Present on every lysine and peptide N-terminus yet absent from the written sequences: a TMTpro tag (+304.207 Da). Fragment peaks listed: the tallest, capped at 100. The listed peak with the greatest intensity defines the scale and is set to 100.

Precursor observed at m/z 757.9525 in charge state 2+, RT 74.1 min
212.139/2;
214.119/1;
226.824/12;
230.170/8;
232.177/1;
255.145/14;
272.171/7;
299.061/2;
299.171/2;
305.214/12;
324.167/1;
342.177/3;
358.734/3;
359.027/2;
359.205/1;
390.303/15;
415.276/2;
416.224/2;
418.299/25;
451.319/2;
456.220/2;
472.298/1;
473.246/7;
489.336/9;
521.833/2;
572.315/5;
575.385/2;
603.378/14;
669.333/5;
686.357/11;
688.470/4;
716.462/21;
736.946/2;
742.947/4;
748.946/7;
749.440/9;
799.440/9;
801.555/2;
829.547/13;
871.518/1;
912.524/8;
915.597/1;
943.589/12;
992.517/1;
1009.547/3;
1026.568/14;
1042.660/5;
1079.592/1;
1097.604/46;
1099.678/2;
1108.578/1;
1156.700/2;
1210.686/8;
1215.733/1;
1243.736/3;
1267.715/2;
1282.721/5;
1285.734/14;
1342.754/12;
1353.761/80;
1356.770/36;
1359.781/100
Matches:
1) IANLINVGGSPR	fair
2) LANLINVGGSPR	speculative
Leucine and isoleucine cannot be told apart here.
Annotation, assuming the first: 272.171 [y2], 359.205 [y3], 416.224 [y4], 473.246 [y5], 572.315 [y6], 686.357 [y7], 799.440 [y8], 912.524 [y9], 1026.568 [y10], 1097.604 [y11], 418.299 [b1], 489.336 [b2], 603.378 [b3], 716.462 [b4], 829.547 [b5], 943.589 [b6], 1042.660 [b7], 1099.678 [b8], 1156.700 [b9], 1243.736 [b10], 255.145 [y2-17], 342.177 [y3-17], 456.220 [y5-17], 669.333 [y7-17], 1009.547 [y10-17], 1079.592 [y11-18], 390.303 [a1], 575.385 [a3], 688.470 [a4], 801.555 [a5], 915.597 [a6], 1215.733 [a10], 748.946 [precursor-18^2], 749.440 [precursor-17^2], 214.119 [int NV], 299.171 [int ANL], 305.214 [cleaved tag]

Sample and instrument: Sample: Bdellovibrio bacteriovorus HD100. Sample details: strain: HD100 and K-12 MG1655; material: cell pellet; genotype: wild type; medium: Ca/HEPES buffer. Proteins were subjected to digestion with trypsin. The instrument in this experiment was Orbitrap Fusion Lumos.